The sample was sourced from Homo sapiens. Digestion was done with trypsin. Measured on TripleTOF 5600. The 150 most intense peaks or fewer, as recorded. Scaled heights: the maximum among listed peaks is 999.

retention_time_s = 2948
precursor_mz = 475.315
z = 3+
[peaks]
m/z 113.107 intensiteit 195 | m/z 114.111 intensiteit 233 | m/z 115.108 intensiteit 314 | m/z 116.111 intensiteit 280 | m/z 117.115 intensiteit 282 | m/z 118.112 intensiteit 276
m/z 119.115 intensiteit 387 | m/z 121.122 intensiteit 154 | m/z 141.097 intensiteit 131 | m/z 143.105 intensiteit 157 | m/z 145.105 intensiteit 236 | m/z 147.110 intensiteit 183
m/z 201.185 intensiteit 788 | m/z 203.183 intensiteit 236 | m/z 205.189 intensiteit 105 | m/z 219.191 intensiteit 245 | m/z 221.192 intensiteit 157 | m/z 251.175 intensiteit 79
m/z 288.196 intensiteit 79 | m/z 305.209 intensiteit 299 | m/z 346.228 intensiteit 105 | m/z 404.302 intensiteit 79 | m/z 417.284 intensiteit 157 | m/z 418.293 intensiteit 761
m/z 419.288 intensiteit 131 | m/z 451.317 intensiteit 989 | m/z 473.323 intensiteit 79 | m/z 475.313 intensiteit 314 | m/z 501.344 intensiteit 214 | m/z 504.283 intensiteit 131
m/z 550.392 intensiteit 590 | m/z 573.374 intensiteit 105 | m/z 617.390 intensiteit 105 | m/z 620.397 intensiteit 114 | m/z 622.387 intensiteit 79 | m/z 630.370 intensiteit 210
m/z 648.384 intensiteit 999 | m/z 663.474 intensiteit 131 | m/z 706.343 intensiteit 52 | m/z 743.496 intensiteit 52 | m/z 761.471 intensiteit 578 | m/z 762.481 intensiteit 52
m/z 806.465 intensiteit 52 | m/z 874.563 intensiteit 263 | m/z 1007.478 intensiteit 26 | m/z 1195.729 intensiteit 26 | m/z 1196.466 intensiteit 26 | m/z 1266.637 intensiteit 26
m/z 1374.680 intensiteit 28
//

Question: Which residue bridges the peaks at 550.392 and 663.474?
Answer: gap=113.082; residue=leucine or isoleucine (L/I); residue mass=113.084

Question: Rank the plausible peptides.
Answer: [+304.2054]-LTELLVK[+304.2054] (confidence 0.95)

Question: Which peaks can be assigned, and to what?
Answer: 113.107 is reporter ion, 114.111 is reporter ion, 115.108 is reporter ion, 116.111 is reporter ion, 117.115 is reporter ion, 118.112 is reporter ion, 119.115 is reporter ion, 121.122 is reporter ion, 418.293 is b1, 451.317 is y1, 475.313 is prec+++, 501.344 is b2-H2O, 550.392 is y2, 620.397 is a3, 630.370 is b3-H2O, 648.384 is b3, 663.474 is y3, 761.471 is b4, 762.481 is b4 isotope, 874.563 is b5

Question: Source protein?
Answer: Sphingosine-1-phosphate lyase 1 (SGPL1, O95470), residues 156 to 162.

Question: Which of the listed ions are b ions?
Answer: b1, b3, b4 and b5.

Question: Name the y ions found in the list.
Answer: y1, y2 and y3.

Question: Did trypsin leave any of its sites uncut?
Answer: Zero.